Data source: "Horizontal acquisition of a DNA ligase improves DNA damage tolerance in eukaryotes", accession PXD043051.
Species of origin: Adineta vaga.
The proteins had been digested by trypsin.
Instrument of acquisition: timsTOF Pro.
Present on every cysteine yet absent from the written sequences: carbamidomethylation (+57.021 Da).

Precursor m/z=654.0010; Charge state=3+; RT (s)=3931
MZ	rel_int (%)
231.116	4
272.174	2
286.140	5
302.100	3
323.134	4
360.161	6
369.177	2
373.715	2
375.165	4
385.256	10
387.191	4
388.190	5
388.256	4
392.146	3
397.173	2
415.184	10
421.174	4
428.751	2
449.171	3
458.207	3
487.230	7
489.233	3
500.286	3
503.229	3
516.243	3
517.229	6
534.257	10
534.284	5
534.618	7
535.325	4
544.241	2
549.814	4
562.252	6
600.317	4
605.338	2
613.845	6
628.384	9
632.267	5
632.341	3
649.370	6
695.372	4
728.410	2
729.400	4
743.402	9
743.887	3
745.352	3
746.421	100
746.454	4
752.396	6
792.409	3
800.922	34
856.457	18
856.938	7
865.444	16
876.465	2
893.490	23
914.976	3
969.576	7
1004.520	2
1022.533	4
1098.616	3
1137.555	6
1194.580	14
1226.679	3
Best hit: MVEPNYQELLDKDIPR - near certain, 99%
PTMs: none | Elemental formula: C86H138N22O28S | Calculated monoisotopic mass: 1958.9772 Da | Intensity explained: 40% | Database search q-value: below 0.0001
Peak annotations: b2 (231.116), y2 (272.174), b3 (360.161), int PNY (375.165), y3 (385.256), int YQE (421.174), y7(2+) (428.751), y4 (500.286), int PNYQ (503.229), int YQEL (534.257), y13(3+) (534.284), y13(3+) 13C (534.618), y9(2+) (549.814), y10-NH3(2+) (605.338), y10(2+) (613.845), y5 (628.384), int PNYQE (632.267), y11(2+) (695.372), y6 (743.402), y12-NH3(2+) (743.887), int PNYQEL (745.352), y12(2+) (752.396), y13-NH3(2+) (792.409), y13(2+) (800.922), y14-NH3(2+) (856.938), y14(2+) (865.444), y15(2+) (914.976), y8 (969.576), y9 (1098.616), y10 (1226.679)